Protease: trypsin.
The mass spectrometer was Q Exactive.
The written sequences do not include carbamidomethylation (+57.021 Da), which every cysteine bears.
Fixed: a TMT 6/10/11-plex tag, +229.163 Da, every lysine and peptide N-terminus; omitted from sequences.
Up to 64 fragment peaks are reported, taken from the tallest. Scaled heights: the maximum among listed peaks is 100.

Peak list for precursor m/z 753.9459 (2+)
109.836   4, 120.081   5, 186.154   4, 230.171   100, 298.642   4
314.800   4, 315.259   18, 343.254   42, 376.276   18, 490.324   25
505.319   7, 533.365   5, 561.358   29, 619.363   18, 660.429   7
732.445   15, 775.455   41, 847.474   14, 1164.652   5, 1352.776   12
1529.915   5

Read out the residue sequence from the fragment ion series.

The precursor, m/z 753.9459 with charge state 2+, has neutral mass 1505.877 Da.

y series, C-terminal residue first, counted from water plus a proton (19.018):
y1 376.276: +357.258 = K(+229.16)
y2 505.319: +129.043 = E
y3 619.363: +114.044 = N
y4 732.445: +113.082 = L/I
y5 847.474: +115.029 = D
y ion 1164.652: +317.178 = a gap, not read here
The whole peptide (MH+) lies 342.23 above the last y ion, matching L/I with the terminal +229.16

b series read N-terminus first; origin at a proton (1.007):
b1 343.254: +342.247 = L/I with the terminal +229.16
b2 490.324: +147.070 = F
b3 561.358: +71.034 = A
b4 660.429: +99.071 = V
b5 775.455: +115.026 = D

The assignment is IFAVDINEK, and calculation gives its mass as 1505.886 Da. The masses do not tell L from I, so that choice is not read from the ladders.

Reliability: 99%
Assignments: imm F (120.081), tag ion (230.171), a1 (315.259), b1 (343.254), y1 (376.276), b2 (490.324), y2 (505.319), a3 (533.365), b3 (561.358), y3 (619.363), b4 (660.429), y4 (732.445), b5 (775.455), y5 (847.474), y8 (1164.652)